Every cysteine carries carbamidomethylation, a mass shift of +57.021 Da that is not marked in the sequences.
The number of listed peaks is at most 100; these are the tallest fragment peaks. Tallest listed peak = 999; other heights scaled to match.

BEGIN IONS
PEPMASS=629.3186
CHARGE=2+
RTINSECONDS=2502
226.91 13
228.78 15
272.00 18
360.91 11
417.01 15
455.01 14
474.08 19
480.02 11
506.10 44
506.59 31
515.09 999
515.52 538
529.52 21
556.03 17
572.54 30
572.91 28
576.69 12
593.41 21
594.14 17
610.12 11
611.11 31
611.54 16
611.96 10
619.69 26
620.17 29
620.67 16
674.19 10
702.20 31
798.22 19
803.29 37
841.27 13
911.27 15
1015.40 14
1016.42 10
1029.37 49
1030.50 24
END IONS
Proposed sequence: IDPETGEVLER (confident, 99%)
Molecular formula: C53H88N14O21
Monoisotopic mass: 1256.6248 Da
Error: -1.7 ppm
Assigned peaks: y6+ (702.20), y7+ +T (803.29), y9+ +PE (1029.37), y9++ (515.09), y10++ +D (572.54), y9-H2O++ (506.10), precursor-H2O++ (620.17), y9+ isotope (1030.50)

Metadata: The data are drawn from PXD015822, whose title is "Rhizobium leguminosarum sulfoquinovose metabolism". The sample under study is from Rhizobium cf. leguminosarum. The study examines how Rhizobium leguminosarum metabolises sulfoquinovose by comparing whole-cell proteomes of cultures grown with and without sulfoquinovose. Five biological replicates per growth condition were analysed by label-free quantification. Experimental condition: material: whole cell lysate; treatment: sulfoquinovose. The digest was prepared with trypsin. Instrument: LTQ Orbitrap Elite (fragmentation by CID). Low-resolution MS/MS; allow 0.5 m/z on fragment masses.